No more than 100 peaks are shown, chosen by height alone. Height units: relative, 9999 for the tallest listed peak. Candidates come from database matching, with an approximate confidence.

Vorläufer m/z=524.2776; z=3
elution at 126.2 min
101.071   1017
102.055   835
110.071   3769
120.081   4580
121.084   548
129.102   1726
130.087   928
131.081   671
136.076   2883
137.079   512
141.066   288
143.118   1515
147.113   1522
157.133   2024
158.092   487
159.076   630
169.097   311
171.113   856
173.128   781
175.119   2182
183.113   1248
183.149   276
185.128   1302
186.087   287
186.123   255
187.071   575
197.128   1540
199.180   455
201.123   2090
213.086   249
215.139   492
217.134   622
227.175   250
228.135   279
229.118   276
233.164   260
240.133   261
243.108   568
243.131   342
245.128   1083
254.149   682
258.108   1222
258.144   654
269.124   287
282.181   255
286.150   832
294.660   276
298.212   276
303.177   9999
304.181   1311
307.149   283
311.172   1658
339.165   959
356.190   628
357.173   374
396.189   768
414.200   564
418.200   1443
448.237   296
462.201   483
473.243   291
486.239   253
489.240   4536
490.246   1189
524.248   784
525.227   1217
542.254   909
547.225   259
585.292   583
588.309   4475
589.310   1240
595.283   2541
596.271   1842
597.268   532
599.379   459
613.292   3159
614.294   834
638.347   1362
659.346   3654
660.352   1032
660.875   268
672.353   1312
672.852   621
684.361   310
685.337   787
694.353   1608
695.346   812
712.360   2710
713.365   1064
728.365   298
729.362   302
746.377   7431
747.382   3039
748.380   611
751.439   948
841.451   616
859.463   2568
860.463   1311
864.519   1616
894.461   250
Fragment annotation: 175.119 y1+ +R | 303.177 y2+ +Q | 418.200 y3+ +D | 489.240 y4+ +A | 588.309 y5+ +V | 294.660 y5++ | 659.346 y6+ +A | 746.377 y7+ +S | 859.463 y8+ +L | 186.087 b2+ +QG | 243.108 b3+ +G | 356.190 b4+ +I | 542.254 b6+ +GE | 613.292 b7+ +A | 712.360 b8+ +V | 286.150 y2-NH3+ | 728.365 y7-H2O+ | 841.451 y8-H2O+ | 684.361 y14-H2O++ | 339.165 b4-NH3+ | 396.189 b5-NH3+ | 595.283 b7-H2O+ | 596.271 b7-NH3+ | 694.353 b8-H2O+ | 894.461 b10-H2O+ | 101.071 a1+ | 158.092 a2+ | 131.081 int. SA-CO | 141.066 int. SA-H2O | 143.118 int. GI-CO | 159.076 int. SA | 171.113 int. GI | 173.128 int. LS-CO | 183.113 int. LS-H2O | 187.071 int. GE | 201.123 int. LS | 228.135 int. GGI | 240.133 int. SAV-H2O | 258.108 int. GEA | 258.144 int. SAV | 414.200 int. VADQ | 102.055 immonium E | 304.181 y2+ M+1 | 490.246 y4+ M+1 | 589.310 y5+ M+1 | 614.294 b7+ M+1 | 660.352 y6+ M+1 | 713.365 b8+ M+1 | 747.382 y7+ M+1 | 748.380 y7+ M+2 | 860.463 y8+ M+1
Proposed peptides: {"QGGIGEAVLSAVADQR": "firm"}
Modified residues: none; Molecular formula: C65H111N21O24; Theoretical neutral mass: 1569.8111 Da; Bond coverage: 13 of 15; Protein match: transketolase (AaeL_AAEL004434, A0A1S4F7W7); Location: 570-585; Observed mass: 1569.811 Da; Stretches of unproven order: Q1-G2, G5-E6

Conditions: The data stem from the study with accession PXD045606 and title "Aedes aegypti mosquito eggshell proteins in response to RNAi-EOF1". The sample comes from Aedes aegypti aegypti. Eggshells enriched by Dounce homogenization and filtration, extracted in 6 M guanidine HCl, ethanol precipitated, run 1 cm into SDS-PAGE gel, in-gel trypsin/LysC digestion, Q Exactive Plus nanoESI LC-MS/MS. Recorded for this sample: material: eggshell from mature ovarian follicles; extract: 6 M guanidine hydrochloride extraction, gel band; time: 4 days after blood meal. enzyme=trypsin. Source instrument: Q Exactive Plus.